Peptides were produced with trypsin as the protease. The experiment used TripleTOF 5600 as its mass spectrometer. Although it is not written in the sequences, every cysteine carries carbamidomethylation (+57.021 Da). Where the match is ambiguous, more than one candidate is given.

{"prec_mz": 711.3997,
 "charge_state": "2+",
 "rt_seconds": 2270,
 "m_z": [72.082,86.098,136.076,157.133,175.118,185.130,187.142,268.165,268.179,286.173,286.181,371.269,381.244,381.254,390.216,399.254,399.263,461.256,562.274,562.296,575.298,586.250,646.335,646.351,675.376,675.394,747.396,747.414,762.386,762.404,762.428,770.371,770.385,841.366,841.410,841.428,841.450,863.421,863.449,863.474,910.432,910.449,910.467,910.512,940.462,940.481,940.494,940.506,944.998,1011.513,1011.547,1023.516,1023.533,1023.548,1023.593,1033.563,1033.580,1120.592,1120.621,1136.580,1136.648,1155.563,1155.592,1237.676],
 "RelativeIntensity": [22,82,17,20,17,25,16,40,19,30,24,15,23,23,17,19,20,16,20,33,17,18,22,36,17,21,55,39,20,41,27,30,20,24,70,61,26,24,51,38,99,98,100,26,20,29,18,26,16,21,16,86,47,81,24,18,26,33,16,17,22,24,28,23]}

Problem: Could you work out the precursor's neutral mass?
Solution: The value is 1420.785 Da, the product of (m/z − 1.00728) and 2.

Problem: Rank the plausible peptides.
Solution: LATILYTAAESLR
How sure: confident

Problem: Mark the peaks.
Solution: 910.467 y8 | 86.098 immonium L/I | 1023.548 y9 | 747.396 y7 | 268.165 b3-H2O | 646.351 y6 | 286.173 b3 | 185.130 b2 | 381.254 b4-H2O | 1237.676 y11 | 1136.648 y10 | 157.133 a2 | 399.263 b4 | 136.076 immonium Y | 175.118 y1
Likely also present: DRADQLAAVASGLTSLTAGASR (3+), giving 562.296 y6 | 675.376 y7 | 940.481 b9 | 1033.563 y11 | 1120.592 y12